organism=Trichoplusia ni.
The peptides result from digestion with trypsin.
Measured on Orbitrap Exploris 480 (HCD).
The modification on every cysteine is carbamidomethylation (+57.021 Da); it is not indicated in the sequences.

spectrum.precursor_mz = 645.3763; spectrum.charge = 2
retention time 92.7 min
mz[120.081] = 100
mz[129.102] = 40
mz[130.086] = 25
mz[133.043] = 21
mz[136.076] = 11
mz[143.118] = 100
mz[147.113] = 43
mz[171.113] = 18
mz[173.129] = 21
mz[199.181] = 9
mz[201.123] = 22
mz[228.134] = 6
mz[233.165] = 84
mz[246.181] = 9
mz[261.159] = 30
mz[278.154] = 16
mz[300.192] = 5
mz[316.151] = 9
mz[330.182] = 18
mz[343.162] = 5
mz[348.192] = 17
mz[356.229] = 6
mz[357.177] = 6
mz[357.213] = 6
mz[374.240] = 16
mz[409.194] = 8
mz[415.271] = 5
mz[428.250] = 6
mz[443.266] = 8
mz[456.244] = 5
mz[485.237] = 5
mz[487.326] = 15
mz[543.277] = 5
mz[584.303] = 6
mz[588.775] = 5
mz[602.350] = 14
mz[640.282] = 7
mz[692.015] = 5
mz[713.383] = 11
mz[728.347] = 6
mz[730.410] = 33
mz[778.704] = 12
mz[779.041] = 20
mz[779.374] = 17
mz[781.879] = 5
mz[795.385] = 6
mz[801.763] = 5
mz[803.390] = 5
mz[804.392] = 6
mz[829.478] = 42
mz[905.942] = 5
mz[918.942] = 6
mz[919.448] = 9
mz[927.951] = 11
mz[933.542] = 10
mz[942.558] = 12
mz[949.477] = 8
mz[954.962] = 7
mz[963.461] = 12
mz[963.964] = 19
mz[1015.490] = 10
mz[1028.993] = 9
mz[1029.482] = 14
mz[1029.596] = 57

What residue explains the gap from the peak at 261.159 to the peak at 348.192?
Subtraction gives 87.033, which matches the residue mass of serine (S) (87.032).

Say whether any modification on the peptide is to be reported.
No modification to report.

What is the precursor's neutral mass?
Take the m/z, subtract 1.00728, multiply what remains by 2, and you get 1288.738 Da.

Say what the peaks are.
120.081: Imm-F
129.102: y(1)-H2O
130.086: y(1)-NH3
147.113: y(1)
173.129: internal LS-CO
201.123: internal LS
228.134: internal VQ
233.165: a(2)
246.181: y(2)
261.159: b(2)
300.192: internal SLV
330.182: b(3)-H2O
343.162: internal VQD
348.192: b(3)
356.229: y(3)-H2O
357.177: internal QDI
357.213: y(3)-NH3
374.240: y(3)
428.250: internal SLVQ
443.266: b(4)-H2O
456.244: internal LVQD
485.237: internal QDIQ
487.326: y(4)
602.350: y(5)
713.383: y(6)-NH3
730.410: y(6)
829.478: y(7)
942.558: y(8)
1029.596: y(9)

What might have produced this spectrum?
FLSLVQDIQVK
Assignment confidence: very strong
Next best: none in contention

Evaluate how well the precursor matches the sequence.
Against the calculated m/z of 645.3768, the error is -0.8 ppm.